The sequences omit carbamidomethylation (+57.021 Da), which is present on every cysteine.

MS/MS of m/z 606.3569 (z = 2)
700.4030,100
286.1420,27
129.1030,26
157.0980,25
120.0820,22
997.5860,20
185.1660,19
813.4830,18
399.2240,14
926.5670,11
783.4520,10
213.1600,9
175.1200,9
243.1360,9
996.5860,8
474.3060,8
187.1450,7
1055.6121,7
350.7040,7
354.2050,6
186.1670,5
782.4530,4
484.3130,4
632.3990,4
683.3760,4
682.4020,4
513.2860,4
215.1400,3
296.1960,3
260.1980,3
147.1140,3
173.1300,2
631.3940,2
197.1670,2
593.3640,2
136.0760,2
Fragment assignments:
700.4030,y6
286.1420,b3
129.1030,a2
157.0980,b2
185.1660,internal LV-CO
813.4830,y7
399.2240,b4
926.5670,y8
213.1600,internal LV
175.1200,y1
243.1360,internal EL
474.3060,y4
1055.6121,y9
350.7040,y6 2+
186.1670,internal LV-CO isotope
683.3760,y6-NH3
215.1400,internal EL-CO
Peptide call: GVELLPESLVR
Estimated probability: 99%
Mods: none | Theoretical neutral mass: 1210.6921 Da | Order not fixed by the main ion series: G1-V2, P6-E7, S8-V10

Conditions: The biological source of the sample is Arabidopsis thaliana. enzyme=trypsin. Which instrument? Q Exactive.